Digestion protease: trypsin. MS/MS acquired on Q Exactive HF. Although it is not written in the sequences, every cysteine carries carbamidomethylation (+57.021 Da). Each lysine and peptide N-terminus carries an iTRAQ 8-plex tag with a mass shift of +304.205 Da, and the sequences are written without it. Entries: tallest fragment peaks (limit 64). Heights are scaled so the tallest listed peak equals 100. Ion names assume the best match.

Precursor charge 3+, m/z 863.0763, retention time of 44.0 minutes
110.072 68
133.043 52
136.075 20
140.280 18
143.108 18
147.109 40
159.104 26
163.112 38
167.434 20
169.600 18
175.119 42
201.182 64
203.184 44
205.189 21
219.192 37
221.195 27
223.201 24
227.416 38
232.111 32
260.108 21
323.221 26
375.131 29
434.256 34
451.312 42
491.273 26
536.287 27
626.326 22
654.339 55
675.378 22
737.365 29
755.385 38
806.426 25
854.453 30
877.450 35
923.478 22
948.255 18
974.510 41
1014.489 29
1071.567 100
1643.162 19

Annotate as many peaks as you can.
1071.567 is y10, 654.339 is b3, 133.043 is Imm-C(cam), 175.119 is y1, 974.510 is y9, 755.385 is b4, 877.450 is y8, 434.256 is b1, 232.111 is int VC-CO, 854.453 is b5, 375.131 is int CVD, 737.365 is b4-H2O, 1014.489 is b6, 536.287 is y10^2, 491.273 is b2, 806.426 is y7, 675.378 is y6, 260.108 is int VC, 136.075 is Imm-Y

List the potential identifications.
EGYTVCVDCQPPAMNSVSLR
Estimated probability: 0.99